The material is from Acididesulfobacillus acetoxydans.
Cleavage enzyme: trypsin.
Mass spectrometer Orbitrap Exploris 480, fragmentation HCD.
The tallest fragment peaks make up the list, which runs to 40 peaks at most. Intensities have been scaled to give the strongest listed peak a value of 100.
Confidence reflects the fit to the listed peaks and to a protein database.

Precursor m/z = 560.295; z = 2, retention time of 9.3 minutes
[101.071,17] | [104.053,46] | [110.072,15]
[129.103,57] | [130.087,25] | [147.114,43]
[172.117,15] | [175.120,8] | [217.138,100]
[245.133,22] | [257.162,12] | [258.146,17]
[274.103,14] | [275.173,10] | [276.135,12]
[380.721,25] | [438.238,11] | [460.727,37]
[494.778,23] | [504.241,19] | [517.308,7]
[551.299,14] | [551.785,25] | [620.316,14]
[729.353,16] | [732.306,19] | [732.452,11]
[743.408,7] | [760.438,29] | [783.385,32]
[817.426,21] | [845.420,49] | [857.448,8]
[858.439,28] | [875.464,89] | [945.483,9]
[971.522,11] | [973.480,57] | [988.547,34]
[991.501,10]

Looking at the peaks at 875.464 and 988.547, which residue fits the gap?
The separation is 113.083, consistent with leucine or isoleucine (L/I) at residue mass 113.084.

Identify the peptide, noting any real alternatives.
{"MLDSREIQK": 0.99}

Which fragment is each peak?
101.071: Q immonium; 104.053: M immonium; 129.103: y1-H2O; 130.087: y1-NH3; 147.114: y1; 217.138: a2; 245.133: b2; 257.162: y2-H2O; 258.146: y2-NH3; 275.173: y2; 380.721: y6 2+; 438.238: y7 2+; 494.778: y8 2+; 551.299: precursor-H2O 2+; 551.785: precursor-NH3 2+; 743.408: y6-NH3; 760.438: y6; 817.426: a7; 845.420: b7; 857.448: y7-H2O; 858.439: y7-NH3; 875.464: y7; 945.483: a8; 971.522: y8-NH3; 973.480: b8; 988.547: y8